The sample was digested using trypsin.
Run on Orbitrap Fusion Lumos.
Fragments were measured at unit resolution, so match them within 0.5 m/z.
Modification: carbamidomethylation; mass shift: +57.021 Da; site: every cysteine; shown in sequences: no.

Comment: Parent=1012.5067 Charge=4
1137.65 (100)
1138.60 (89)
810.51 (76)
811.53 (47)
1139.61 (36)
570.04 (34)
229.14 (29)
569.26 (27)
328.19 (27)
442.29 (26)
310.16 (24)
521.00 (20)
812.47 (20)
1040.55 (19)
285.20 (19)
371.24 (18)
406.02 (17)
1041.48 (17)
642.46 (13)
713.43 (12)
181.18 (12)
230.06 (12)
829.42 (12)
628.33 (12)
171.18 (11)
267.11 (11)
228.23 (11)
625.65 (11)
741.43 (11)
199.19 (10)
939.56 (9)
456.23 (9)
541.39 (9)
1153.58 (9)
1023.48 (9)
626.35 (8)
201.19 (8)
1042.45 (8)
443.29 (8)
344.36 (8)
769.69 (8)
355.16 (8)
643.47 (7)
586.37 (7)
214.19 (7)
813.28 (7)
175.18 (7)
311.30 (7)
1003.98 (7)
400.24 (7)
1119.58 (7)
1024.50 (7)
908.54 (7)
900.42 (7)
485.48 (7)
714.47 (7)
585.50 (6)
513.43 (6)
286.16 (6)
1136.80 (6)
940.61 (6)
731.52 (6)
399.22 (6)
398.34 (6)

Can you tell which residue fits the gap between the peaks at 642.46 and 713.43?
The observed gap, 70.97, agrees with the residue mass of alanine (A), 71.04.

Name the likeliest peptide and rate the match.
* VEVQGDLNNALTQNPEQM[Oxidation]NNVAVNSTLPTEPATVAPVR | secure

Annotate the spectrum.
y1 = 175.18; a2 = 201.19; b2 = 229.14; b3-H2O = 310.16; b3 = 328.19; y3 = 371.24; y8++ = 406.02; y4 = 442.29; y4 13C = 443.29; b4 = 456.23; b5 = 513.43; y10++ or b10++ = 521.00; y5 = 541.39; b6 = 628.33; y6 = 642.46; y7 = 713.43; y7 13C = 714.47; b7 = 741.43; y8 = 810.51; y8 13C = 811.53; y9 = 939.56; y9 13C = 940.61; b10-NH3 or y10-NH3 = 1023.48; y10 or b10 = 1040.55; y11-H2O = 1119.58; y11 = 1137.65; y11 13C = 1138.60; b11 = 1153.58

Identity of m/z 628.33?
What appears at m/z 628.33 is b6, namely the first 6 residues (VEVQGD), charge 1+.